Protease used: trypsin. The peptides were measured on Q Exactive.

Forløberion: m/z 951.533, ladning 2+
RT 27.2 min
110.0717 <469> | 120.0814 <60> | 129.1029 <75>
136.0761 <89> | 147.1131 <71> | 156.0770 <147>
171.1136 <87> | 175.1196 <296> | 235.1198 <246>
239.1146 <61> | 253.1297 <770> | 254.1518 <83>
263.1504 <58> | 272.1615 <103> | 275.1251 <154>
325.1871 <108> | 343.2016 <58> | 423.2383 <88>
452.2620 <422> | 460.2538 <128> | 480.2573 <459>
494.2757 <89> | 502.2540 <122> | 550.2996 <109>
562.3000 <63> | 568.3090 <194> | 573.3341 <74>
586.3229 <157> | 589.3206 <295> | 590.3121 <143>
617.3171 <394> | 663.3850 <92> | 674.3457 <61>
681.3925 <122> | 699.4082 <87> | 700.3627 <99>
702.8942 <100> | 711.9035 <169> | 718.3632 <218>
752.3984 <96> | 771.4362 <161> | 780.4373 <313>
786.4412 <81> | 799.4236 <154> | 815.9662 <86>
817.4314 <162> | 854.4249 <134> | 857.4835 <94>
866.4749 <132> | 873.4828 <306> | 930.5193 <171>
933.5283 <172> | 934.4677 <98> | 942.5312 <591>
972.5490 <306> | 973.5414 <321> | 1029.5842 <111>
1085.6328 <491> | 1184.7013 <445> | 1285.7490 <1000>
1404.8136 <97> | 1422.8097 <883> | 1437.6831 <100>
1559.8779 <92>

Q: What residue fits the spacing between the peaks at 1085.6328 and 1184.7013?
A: The two peaks differ by 99.0685; this matches valine (V), residue mass 99.0684.

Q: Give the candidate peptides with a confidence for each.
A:
1) AVTAHHTVLVSNVIGVER 0.99

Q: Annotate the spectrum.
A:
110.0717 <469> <imm(H)> | 120.0814 <60> <unknown> | 129.1029 <75> <unknown>
136.0761 <89> <unknown> | 147.1131 <71> <unknown> | 156.0770 <147> <unknown>
171.1136 <87> <b2> | 175.1196 <296> <y1> | 235.1198 <246> <unknown>
239.1146 <61> <int HT> | 253.1297 <770> <unknown> | 254.1518 <83> <b3-H2O>
263.1504 <58> <unknown> | 272.1615 <103> <b3> | 275.1251 <154> <int HH>
325.1871 <108> <b4-H2O> | 343.2016 <58> <b4> | 423.2383 <88> <unknown>
452.2620 <422> <a5> | 460.2538 <128> <y4> | 480.2573 <459> <b5>
494.2757 <89> <unknown> | 502.2540 <122> <unknown> | 550.2996 <109> <unknown>
562.3000 <63> <unknown> | 568.3090 <194> <unknown> | 573.3341 <74> <y5>
586.3229 <157> <unknown> | 589.3206 <295> <a6> | 590.3121 <143> <unknown>
617.3171 <394> <b6> | 663.3850 <92> <unknown> | 674.3457 <61> <unknown>
681.3925 <122> <unknown> | 699.4082 <87> <unknown> | 700.3627 <99> <b7-H2O>
702.8942 <100> <y13-H2O++> | 711.9035 <169> <y13++> | 718.3632 <218> <b7>
752.3984 <96> <unknown> | 771.4362 <161> <y14-H2O++> | 780.4373 <313> <y14++>
786.4412 <81> <y7> | 799.4236 <154> <b8-H2O> | 815.9662 <86> <y15++>
817.4314 <162> <b8> | 854.4249 <134> <unknown> | 857.4835 <94> <y16-H2O++>
866.4749 <132> <y16++> | 873.4828 <306> <y8> | 930.5193 <171> <b9>
933.5283 <172> <unknown> | 934.4677 <98> <unknown> | 942.5312 <591> <precursor-H2O++>
972.5490 <306> <y9> | 973.5414 <321> <unknown> | 1029.5842 <111> <b10>
1085.6328 <491> <y10> | 1184.7013 <445> <y11> | 1285.7490 <1000> <y12>
1404.8136 <97> <y13-H2O> | 1422.8097 <883> <y13> | 1437.6831 <100> <unknown>
1559.8779 <92> <y14>

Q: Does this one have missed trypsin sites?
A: No missed sites.

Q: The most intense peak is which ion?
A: Identity of m/z 1285.7490: y12 - the last 12 residues (TVLVSNVIGVER), charge 1+.

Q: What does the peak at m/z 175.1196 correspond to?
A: Assignment for m/z 175.1196: y1, i.e. the last residue (R), charge 1+.